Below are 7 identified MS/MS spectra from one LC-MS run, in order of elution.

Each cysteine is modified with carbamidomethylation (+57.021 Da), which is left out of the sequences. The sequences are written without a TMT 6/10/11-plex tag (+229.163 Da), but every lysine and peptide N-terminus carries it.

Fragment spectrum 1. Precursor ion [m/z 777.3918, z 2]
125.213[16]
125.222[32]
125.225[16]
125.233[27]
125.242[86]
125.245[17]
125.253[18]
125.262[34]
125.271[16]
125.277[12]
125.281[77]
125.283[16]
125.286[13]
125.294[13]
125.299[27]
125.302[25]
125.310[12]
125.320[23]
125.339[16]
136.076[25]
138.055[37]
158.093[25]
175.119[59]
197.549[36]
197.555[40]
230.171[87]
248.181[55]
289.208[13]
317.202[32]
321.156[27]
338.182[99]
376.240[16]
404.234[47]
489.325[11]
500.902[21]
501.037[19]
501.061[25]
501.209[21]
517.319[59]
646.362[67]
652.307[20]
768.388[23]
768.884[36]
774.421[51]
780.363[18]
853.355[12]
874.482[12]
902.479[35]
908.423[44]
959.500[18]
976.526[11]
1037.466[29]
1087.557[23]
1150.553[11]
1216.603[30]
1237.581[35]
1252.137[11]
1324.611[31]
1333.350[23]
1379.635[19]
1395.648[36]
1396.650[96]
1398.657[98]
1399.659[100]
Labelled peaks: {"338.182": "y2", "230.171": "whole tag", "646.362": "b4", "175.119": "y1", "517.319": "b3", "774.421": "b5", "404.234": "b2", "908.423": "y7", "768.884": "p-17^2+", "1237.581": "y10", "902.479": "b6", "317.202": "b1", "1216.603": "b9", "1037.466": "y8", "321.156": "y2-17", "136.076": "immonium Y", "158.093": "y1-17", "1087.557": "b8", "768.388": "p-18^2+", "652.307": "y5", "780.363": "y6", "959.500": "b7", "376.240": "a2", "289.208": "a1", "874.482": "a6", "489.325": "a3", "1150.553": "y9"}
Candidate peptides:
* SSIEQQGQEYR: secure, 99%
Bonds covered: 10 of 10

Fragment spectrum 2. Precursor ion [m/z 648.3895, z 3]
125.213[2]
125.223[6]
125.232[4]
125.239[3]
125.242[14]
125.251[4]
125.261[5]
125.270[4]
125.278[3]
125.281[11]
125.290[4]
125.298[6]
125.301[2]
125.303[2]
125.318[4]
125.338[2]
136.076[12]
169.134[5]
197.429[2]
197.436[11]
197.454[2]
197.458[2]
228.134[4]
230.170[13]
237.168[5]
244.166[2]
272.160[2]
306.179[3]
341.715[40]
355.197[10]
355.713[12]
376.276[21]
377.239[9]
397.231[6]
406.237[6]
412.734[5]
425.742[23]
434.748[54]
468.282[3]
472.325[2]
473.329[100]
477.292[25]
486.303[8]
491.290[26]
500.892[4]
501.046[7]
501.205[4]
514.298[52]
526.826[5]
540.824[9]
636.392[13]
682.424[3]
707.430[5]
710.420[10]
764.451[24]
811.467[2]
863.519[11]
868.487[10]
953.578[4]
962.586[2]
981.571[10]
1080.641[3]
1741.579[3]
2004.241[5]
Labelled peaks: {"473.329": "y2", "434.748": "b6^2+", "514.298": "b2", "491.290": "b7^2+", "477.292": "y12^3+", "764.451": "y5", "425.742": "b6-18^2+", "376.276": "y1", "230.170": "whole tag", "636.392": "y3", "136.076": "immonium Y", "355.713": "b4^2+", "863.519": "y6", "355.197": "int(PVTG)", "981.571": "b7", "868.487": "b6", "710.420": "b4", "377.239": "b1", "540.824": "b8^2+", "486.303": "a2", "397.231": "b5-18^2+", "406.237": "b5^2+", "237.168": "y2^2+", "707.430": "y4", "953.578": "a7", "228.134": "int(VGA)", "468.282": "int(PVTGL)", "1080.641": "b8", "682.424": "a4", "306.179": "b3^2+", "272.160": "int(TGL)", "962.586": "y7", "811.467": "b5"}
Candidate peptides:
* FHPVTGLVVGAYPK: secure, 99%
Bonds covered: 13 of 13

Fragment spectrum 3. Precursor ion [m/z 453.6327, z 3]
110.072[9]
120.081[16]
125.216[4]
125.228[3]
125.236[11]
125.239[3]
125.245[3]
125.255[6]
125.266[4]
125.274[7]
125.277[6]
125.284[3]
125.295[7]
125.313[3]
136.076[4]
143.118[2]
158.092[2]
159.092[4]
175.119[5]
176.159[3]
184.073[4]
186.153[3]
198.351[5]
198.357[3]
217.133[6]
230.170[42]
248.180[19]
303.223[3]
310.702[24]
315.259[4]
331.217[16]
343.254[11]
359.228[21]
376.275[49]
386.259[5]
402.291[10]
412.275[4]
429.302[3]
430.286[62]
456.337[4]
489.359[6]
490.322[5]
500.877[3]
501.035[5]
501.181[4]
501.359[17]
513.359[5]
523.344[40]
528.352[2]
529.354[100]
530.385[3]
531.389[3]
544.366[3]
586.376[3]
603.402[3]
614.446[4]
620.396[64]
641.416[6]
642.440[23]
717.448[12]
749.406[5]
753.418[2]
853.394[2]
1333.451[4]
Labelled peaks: {"529.354": "b3", "620.396": "y3", "430.286": "b2", "376.275": "y1", "230.170": "whole tag", "523.344": "y2", "310.702": "y3^2+", "642.440": "b4", "359.228": "y4^2+", "501.359": "a3", "331.217": "b1", "120.081": "immonium F", "717.448": "y4", "402.291": "a2", "614.446": "a4", "412.275": "b2-18", "303.223": "a1"}
Candidate peptides:
* TVVIPPFK: secure, 99%
Bonds covered: 7 of 7

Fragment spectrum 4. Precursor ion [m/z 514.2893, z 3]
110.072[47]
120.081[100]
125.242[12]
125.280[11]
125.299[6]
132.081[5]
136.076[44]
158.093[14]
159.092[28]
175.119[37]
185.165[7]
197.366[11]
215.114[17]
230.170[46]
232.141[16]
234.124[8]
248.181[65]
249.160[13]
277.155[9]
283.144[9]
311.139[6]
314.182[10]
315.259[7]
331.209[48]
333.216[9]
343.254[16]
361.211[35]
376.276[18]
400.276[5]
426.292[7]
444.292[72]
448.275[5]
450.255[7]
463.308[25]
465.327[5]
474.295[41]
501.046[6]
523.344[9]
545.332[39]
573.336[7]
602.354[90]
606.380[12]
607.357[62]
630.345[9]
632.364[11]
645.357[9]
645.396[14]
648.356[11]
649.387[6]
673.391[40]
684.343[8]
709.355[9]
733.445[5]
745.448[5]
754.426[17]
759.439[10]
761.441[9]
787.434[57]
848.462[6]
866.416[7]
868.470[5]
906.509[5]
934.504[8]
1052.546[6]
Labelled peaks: {"120.081": "immonium F", "602.354": "b4", "444.292": "y4", "607.357": "y5", "787.434": "b6", "331.209": "y3", "230.170": "whole tag", "136.076": "immonium Y", "474.295": "b2", "673.391": "b5", "545.332": "b3", "175.119": "y1", "361.211": "b1", "215.114": "y2-17", "754.426": "y6", "232.141": "y2", "158.093": "y1-17", "645.396": "a5", "249.160": "int(YI-28)", "759.439": "a6", "314.182": "y3-17", "277.155": "int(YI)", "283.144": "int(FY-28)", "333.216": "a1", "934.504": "b7", "311.139": "int(FY)", "868.470": "y7", "906.509": "a7"}
Candidate peptides:
* MIAGANFYIVGR: secure, 99%
Bonds covered: 11 of 11

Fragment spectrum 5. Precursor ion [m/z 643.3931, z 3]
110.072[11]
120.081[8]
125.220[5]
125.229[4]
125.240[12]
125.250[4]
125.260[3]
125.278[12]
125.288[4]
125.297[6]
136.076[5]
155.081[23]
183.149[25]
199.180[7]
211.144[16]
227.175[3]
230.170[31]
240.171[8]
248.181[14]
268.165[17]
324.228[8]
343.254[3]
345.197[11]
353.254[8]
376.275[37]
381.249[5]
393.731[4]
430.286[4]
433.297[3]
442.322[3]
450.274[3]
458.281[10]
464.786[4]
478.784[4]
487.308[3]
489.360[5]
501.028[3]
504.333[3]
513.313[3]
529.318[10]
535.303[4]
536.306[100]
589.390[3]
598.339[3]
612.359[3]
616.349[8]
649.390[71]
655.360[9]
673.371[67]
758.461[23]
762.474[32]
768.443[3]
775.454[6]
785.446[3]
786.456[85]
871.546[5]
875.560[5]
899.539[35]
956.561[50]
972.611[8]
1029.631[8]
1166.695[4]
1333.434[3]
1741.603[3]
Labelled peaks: {"536.306": "y2", "786.456": "b6", "649.390": "y3", "673.371": "b5", "956.561": "b8", "376.275": "y1", "899.539": "b7", "762.474": "y4", "230.170": "whole tag", "183.149": "int(PL-28)", "155.081": "int(GP)", "758.461": "a6", "268.165": "int(IGP)", "211.144": "int(PL)", "345.197": "b1", "458.281": "b2", "529.318": "b3", "655.360": "b5-18", "972.611": "y6", "616.349": "b4", "324.228": "int(PLL)", "1029.631": "y7", "199.180": "int(LI-28)", "871.546": "a7", "875.560": "y5", "381.249": "int(LIGP)", "430.286": "a2", "1166.695": "b10", "598.339": "b4-18", "768.443": "b6-18", "227.175": "int(LI)"}
Candidate peptides:
* DIASGLIGPLLICK: secure, 99%
Bonds covered: 13 of 13

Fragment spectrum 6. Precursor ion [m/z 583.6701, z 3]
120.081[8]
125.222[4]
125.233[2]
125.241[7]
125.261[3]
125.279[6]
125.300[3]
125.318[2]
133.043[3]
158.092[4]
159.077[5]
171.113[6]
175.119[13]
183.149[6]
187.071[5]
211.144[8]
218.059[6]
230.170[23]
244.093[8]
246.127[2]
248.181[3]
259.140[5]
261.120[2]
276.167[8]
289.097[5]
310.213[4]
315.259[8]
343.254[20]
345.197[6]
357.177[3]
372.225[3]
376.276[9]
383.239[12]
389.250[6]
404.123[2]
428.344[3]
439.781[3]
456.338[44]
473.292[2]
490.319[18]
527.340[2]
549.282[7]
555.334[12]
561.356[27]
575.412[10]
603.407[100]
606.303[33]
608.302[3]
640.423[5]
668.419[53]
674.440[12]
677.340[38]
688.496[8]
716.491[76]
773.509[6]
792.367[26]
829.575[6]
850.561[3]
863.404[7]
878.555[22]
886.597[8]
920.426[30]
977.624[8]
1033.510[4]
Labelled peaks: {"603.407": "b3", "716.491": "b4", "456.338": "b2", "677.340": "y6", "606.303": "y5", "920.426": "y9", "792.367": "y7", "230.170": "whole tag", "343.254": "b1", "175.119": "y1", "575.412": "a3", "120.081": "immonium F", "244.093": "int(GAD)", "315.259": "a1", "276.167": "y2", "886.597": "b6", "688.496": "a4", "549.282": "y4", "863.404": "y8", "829.575": "b5", "389.250": "y3", "218.059": "int(GC)", "171.113": "int(LG)", "259.140": "y2-17", "187.071": "int(AD)", "289.097": "int(AGC)", "159.077": "int(AD-28)", "1033.510": "y10", "158.092": "y1-17", "133.043": "immonium C(cam)", "357.177": "int(LGAD)", "372.225": "y3-17", "428.344": "a2", "404.123": "int(DAGC)"}
Candidate peptides:
* ILFLLGADAGCITR: secure, 99%
Bonds covered: 13 of 13

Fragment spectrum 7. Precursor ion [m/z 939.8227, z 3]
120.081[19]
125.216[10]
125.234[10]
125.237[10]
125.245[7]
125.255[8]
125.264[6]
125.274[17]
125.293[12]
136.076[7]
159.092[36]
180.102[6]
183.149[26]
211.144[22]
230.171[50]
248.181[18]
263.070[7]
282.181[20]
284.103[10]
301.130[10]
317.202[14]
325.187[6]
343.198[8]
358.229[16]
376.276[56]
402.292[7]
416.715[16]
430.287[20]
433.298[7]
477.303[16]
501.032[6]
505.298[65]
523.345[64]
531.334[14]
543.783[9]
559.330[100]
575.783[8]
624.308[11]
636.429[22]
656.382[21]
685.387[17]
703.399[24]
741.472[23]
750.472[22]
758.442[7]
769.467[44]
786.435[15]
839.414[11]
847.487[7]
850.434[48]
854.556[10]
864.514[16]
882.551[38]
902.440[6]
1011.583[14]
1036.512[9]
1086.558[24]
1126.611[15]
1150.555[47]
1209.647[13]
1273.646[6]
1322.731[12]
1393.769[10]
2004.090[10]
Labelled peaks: {"505.298": "b3", "523.345": "y2", "376.276": "y1", "230.171": "whole tag", "850.434": "b6", "1150.555": "b8", "159.092": "immonium W", "183.149": "int(PL-28)", "1086.558": "b8-64", "703.399": "b5", "211.144": "int(PL)", "636.429": "y3", "750.472": "y4", "282.181": "int(PLA)", "120.081": "immonium F", "685.387": "b5-18", "358.229": "b2", "864.514": "y5", "477.303": "a3", "1126.611": "y7", "786.435": "b6-64", "1011.583": "y6", "1209.647": "y8-64", "1322.731": "y9-64", "301.130": "int(WN)", "1393.769": "y10-64", "1036.512": "b7", "263.070": "int(M[Oxidation]D)", "847.487": "y5-17", "1273.646": "y8", "325.187": "int(NPL)"}
Candidate peptides:
* GAFPTM[Oxidation]WNPLAIM[Oxidation]DFNNLFK: secure, 99%
Bonds covered: 14 of 19

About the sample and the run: The sample was prepared from Gadus morhua. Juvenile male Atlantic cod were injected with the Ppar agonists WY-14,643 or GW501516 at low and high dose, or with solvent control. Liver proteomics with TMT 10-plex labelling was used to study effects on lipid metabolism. Conditions of this sample: material: liver. Digestion of the proteins employed trypsin. Instrument used: Q Exactive. Fragmentation used: HCD.